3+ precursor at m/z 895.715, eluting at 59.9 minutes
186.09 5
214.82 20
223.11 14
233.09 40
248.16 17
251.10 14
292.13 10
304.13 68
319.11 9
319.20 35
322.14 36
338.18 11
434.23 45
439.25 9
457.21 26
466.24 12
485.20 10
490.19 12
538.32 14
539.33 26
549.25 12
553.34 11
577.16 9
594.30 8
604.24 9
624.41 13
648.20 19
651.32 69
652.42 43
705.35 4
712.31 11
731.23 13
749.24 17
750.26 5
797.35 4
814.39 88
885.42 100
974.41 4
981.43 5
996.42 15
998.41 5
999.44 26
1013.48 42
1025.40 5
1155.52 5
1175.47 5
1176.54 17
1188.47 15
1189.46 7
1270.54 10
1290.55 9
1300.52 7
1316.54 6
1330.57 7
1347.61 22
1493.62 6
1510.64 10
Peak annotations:
y2 +YR 338.18
y3 +Q 466.24
y4 +Q 594.30
y5 +G 651.32
y6 +Y 814.39
y7 +A 885.42
y8 +Q 1013.48
y9 +Y 1176.54
y11 +GN 1347.61
b2 +YS 251.10
b3 +A 322.14
b4 +Y 485.20
b10 1175.47
y6-NH3 797.35
y11-NH3 1330.57
b2-H2O 233.09
b3-H2O 304.13
a4 457.21
internal GQ 186.09
internal YQ 292.13
internal PDYN 490.19
internal PDYNN 604.24
Peptide candidates: {"YSAYPDYNNSYGNYQAYGQQYR": "firm, 99%"}
PTMs: none; Theoretical neutral mass: 2684.1204 Da; Matched intensity: 56%; Cleavages seen: 13 of 21; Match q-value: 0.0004; Organism: Plasmodium falciparum; Neutral mass: 2684.123 Da

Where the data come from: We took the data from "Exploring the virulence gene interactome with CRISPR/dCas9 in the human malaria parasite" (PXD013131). Taxonomy: Plasmodium falciparum 3D7. Sample conditions: strain: 3D7. Digest: trypsin. Fragmentation by HCD; spectra measured on Q Exactive HF-X.